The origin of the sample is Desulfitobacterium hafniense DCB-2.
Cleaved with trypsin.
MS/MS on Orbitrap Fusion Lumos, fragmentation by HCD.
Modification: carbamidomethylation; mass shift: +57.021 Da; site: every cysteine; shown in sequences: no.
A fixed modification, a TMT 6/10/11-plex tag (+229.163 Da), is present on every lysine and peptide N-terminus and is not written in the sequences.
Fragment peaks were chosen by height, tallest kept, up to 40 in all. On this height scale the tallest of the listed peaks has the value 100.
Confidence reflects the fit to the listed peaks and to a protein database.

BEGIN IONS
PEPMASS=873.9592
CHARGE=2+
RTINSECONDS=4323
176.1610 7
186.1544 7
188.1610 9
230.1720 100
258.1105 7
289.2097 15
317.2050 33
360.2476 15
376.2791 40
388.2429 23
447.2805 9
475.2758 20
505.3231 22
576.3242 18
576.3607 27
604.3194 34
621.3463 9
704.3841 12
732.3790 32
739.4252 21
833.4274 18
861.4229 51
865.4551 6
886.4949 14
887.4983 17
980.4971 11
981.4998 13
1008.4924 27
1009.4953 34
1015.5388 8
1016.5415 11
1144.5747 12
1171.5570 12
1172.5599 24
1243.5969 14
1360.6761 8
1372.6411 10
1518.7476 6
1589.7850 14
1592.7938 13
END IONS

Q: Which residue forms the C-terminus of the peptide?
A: Lysine (K).

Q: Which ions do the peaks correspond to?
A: whole tag at 230.1720; internal EQ at 258.1105; a1 at 289.2097; b1 at 317.2050; a2 at 360.2476; y1 at 376.2791; b2 at 388.2429; a3 at 447.2805; b3 at 475.2758; y2 at 505.3231; a4 at 576.3242; y3 at 576.3607; b4 at 604.3194; a5 at 704.3841; b5 at 732.3790; y4 at 739.4252; a6 at 833.4274; b6 at 861.4229; y5 at 886.4949; a7 at 980.4971; a7 M+1 at 981.4998; b7 at 1008.4924; b7 M+1 at 1009.4953; y6 at 1015.5388; b8 at 1171.5570

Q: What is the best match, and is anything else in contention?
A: SASEQEFYAEK (prob. 99%)

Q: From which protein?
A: Uncharacterized protein (Dhaf_1141, B8FZX6), residues 19 to 29.